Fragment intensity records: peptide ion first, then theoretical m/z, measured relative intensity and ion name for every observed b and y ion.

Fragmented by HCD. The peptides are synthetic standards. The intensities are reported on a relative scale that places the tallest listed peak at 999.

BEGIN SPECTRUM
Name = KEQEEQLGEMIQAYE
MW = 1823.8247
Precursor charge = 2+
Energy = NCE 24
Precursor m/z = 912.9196
mass/charge	rel. int.	annotation
148.060	130	y1
258.145	20	b2
311.124	779	y2
382.161	250	y3
386.203	50	b3
443.219	20	b7²⁺
510.219	390	y4
515.246	40	b4
536.251	100	b9²⁺
601.772	220	b10²⁺
623.304	70	y5
644.289	180	b5
658.314	190	b11²⁺
722.343	300	b12²⁺
754.344	110	y6
757.861	999	b13²⁺
772.347	150	b6
839.393	260	b14²⁺
883.387	20	y7
885.431	340	b7
940.408	70	y8
942.453	70	b8
1053.492	60	y9
1071.495	310	b9
1181.551	30	y10
1202.536	300	b10
1315.620	360	b11
1443.678	150	b12
1514.716	110	b13
END SPECTRUM

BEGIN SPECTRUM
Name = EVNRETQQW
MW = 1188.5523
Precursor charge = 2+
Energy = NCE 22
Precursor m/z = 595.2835
mass/charge	rel. int.	annotation
205.097	939	y1
229.118	130	b2
333.156	569	y2
343.161	10	b3
429.209	120	b7²⁺
461.214	100	y3
493.239	619	b8²⁺
499.262	80	b4
530.762	20	y8²⁺
562.262	60	y4
628.305	150	b5
691.305	20	y5
729.353	300	b6
847.406	40	y6
857.411	949	b7
961.449	230	y7
985.470	999	b8
END SPECTRUM

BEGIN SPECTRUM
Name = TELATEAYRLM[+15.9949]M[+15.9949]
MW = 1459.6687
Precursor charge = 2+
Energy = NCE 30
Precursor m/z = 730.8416
mass/charge	rel. int.	annotation
166.053	60	y1
231.098	999	b2
313.089	110	y2
344.182	440	b3
415.219	150	b4
426.173	60	y3
516.266	30	b5
523.736	40	y8²⁺
582.274	140	y4
745.337	250	y5
816.374	330	y6
945.417	250	y7
1035.510	100	b9
1046.464	460	y8
1117.502	320	y9
1148.595	50	b10
1230.586	120	y10
1295.630	30	b11
END SPECTRUM

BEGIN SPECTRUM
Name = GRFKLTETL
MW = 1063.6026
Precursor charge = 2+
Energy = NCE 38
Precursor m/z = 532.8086
mass/charge	rel. int.	annotation
132.102	669	y1
214.130	280	b2
233.150	999	y2
301.692	60	b5²⁺
352.216	200	b6²⁺
352.713	70	y6²⁺
361.198	220	b3
416.737	170	b7²⁺
467.261	230	b8²⁺
489.293	729	b4
602.377	519	b5
703.425	350	b6
704.419	90	y6
832.468	789	b7
END SPECTRUM

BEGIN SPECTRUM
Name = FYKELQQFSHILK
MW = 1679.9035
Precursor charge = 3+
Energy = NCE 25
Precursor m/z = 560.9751
mass/charge	rel. int.	annotation
147.113	170	y1
260.197	110	y2
299.190	20	y5²⁺
311.139	120	b2
372.724	60	y6²⁺
373.281	20	y3
405.213	150	b6²⁺
436.753	50	y7²⁺
469.243	130	b7²⁺
500.782	40	y8²⁺
510.340	70	y4
542.777	30	b8²⁺
557.324	60	y9²⁺
568.277	50	b4
586.293	20	b9²⁺
597.372	310	y5
621.846	110	y10²⁺
654.822	140	b10²⁺
681.361	80	b5
685.893	999	y11²⁺
711.364	180	b11²⁺
744.440	370	y6
767.425	450	y12²⁺
809.419	130	b6
872.499	220	y7
937.478	90	b7
1242.684	10	y10
END SPECTRUM

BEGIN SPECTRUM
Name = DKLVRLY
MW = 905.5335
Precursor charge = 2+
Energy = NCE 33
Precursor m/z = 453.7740
mass/charge	rel. int.	annotation
182.081	60	y1
244.129	120	b2
295.165	20	y2
306.695	30	b5²⁺
357.213	80	b3
363.237	10	b6²⁺
396.261	90	y6²⁺
451.266	100	y3
550.335	559	y4
612.383	20	b5
663.419	999	y5
END SPECTRUM

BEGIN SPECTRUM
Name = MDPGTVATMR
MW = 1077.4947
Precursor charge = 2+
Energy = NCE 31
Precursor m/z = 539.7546
mass/charge	rel. int.	annotation
175.119	60	y1
247.075	120	b2
306.159	20	y2
407.207	70	y3
416.721	999	y8²⁺
474.234	30	y9²⁺
478.244	260	y4
577.313	180	y5
678.360	190	y6
735.382	360	y7
832.435	500	y8
947.461	40	y9
END SPECTRUM

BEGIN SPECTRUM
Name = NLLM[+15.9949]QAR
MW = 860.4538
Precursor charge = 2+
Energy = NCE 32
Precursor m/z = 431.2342
mass/charge	rel. int.	annotation
175.119	222	y1
228.134	370	b2
246.156	148	y2
261.129	55	y4²⁺
317.671	130	y5²⁺
341.218	148	b3
374.215	407	y3
521.250	759	y4
616.312	37	b5
634.334	999	y5
747.418	37	y6
END SPECTRUM

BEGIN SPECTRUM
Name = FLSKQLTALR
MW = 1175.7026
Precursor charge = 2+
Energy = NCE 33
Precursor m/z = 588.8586
mass/charge	rel. int.	annotation
175.119	240	y1
261.160	300	b2
288.203	60	y2
348.192	90	b3
359.240	120	y3
415.266	230	y7²⁺
458.782	589	y8²⁺
460.288	320	y4
476.287	30	b4
515.324	230	y9²⁺
573.372	549	y5
604.345	120	b5
701.430	909	y6
717.429	40	b6
829.525	230	y7
916.557	999	y8
1029.641	20	y9
END SPECTRUM

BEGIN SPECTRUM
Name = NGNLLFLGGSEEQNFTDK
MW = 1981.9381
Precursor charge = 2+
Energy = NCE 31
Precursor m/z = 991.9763
mass/charge	rel. int.	annotation
147.113	30	y1
172.072	170	b2
262.140	40	y2
286.115	519	b3
363.187	130	y3
399.199	440	b4
510.256	130	y4
512.283	90	b5
624.299	200	y5
659.351	80	b6
752.357	100	y6
772.435	30	b7
881.400	150	y7
1010.443	90	y8
1097.475	120	y9
1154.496	240	y10
1211.517	999	y11
1324.602	509	y12
1471.670	599	y13
1584.754	230	y14
END SPECTRUM

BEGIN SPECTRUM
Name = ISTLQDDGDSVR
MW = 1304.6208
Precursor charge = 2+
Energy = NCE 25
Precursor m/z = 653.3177
mass/charge	rel. int.	annotation
175.119	68	y1
201.123	182	b2
302.171	204	b3
361.219	91	y3
415.255	136	b4
446.194	204	y8²⁺
476.246	23	y4
502.736	204	y9²⁺
533.268	136	y5
543.314	114	b5
553.260	340	y10²⁺
596.776	227	y11²⁺
648.295	182	y6
658.341	45	b6
763.322	726	y7
773.368	23	b7
891.380	999	y8
945.416	45	b9
1004.464	318	y9
1105.512	250	y10
1192.544	227	y11
END SPECTRUM

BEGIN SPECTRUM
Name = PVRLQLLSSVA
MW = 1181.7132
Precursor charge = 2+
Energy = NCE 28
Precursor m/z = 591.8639
mass/charge	rel. int.	annotation
189.123	588	y2
197.128	29	b2
276.155	147	y3
297.690	59	b5²⁺
353.230	88	b3
354.232	353	b6²⁺
363.187	176	y4
410.774	911	b7²⁺
454.290	617	b8²⁺
466.314	59	b4
476.271	59	y5
497.806	793	b9²⁺
547.340	176	b10²⁺
594.372	235	b5
707.456	441	b6
820.540	764	b7
907.572	411	b8
986.599	59	y9
994.604	999	b9
1093.673	29	b10
END SPECTRUM